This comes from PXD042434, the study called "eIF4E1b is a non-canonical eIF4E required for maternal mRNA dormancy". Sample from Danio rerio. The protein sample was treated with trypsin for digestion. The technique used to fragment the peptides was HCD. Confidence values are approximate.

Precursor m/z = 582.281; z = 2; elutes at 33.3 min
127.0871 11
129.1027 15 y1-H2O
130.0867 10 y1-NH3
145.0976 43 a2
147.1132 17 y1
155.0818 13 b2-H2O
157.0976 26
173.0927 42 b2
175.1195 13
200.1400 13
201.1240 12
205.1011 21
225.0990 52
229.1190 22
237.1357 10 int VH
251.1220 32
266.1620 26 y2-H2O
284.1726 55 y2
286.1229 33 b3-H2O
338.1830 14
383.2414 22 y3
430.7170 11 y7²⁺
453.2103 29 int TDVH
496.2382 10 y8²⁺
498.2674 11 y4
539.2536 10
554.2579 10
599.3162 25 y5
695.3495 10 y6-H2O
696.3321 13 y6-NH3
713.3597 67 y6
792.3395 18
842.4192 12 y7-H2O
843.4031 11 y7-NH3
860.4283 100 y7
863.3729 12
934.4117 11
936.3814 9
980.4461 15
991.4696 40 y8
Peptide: ATMFNTDVHK
Confidence: 0.99
Modifications: none | Theoretical neutral mass: 1162.5441 Da | Intensity explained: 68% | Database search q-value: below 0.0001 | Protein's organism: Danio rerio | Stretches of unproven order: A1-T2